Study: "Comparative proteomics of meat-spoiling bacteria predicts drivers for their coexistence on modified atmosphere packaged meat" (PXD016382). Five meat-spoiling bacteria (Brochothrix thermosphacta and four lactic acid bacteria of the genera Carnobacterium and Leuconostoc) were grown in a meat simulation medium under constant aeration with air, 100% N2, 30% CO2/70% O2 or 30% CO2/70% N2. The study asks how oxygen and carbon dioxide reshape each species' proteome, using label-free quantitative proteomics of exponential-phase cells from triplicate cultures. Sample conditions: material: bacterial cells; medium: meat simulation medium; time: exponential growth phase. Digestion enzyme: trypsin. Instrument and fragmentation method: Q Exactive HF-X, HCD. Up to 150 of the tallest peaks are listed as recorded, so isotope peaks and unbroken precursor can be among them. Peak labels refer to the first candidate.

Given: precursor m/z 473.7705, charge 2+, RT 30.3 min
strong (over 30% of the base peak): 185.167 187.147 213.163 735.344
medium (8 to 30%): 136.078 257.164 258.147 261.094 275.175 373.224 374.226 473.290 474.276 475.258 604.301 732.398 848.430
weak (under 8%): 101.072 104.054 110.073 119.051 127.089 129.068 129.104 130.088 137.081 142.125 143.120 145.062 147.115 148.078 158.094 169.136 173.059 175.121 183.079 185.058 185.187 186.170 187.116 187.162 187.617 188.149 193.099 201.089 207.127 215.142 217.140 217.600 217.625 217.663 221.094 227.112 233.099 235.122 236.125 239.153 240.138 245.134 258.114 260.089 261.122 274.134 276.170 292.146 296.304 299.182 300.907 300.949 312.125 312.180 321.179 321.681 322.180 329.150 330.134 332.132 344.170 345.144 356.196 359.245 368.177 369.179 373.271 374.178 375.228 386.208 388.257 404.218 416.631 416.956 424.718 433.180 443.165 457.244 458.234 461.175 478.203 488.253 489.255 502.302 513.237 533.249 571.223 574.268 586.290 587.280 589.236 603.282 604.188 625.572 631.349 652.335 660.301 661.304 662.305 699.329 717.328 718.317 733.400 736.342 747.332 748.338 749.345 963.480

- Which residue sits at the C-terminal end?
  Lysine, written K.

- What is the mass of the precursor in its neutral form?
  Subtract 1.00728 from the m/z and multiply the result by 2: 945.526 Da.

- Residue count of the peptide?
  8 amino acid residues.

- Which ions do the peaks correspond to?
  y1 147.115 | y2 275.175 | y3 388.257 | y4 502.302 | y5 631.349 | y6 732.398 | b2 215.142 | y1-H2O 129.104 | y1-NH3 130.088 | y2-H2O 257.164 | y2-NH3 258.147 | a2 187.147 | Q immonium 101.072 | a2 isotope 188.149 | y6 isotope 733.400

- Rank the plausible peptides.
  TITENLQK - very strong, 99%
Probably mixed in: YGPHTLSGDDPTR/3 at m/z 472.56, with y1 175.121 | b2 221.094 | y2 276.170 | y3 373.224 | y4 488.253 | y5 603.282 | y6 660.301 | y7 747.332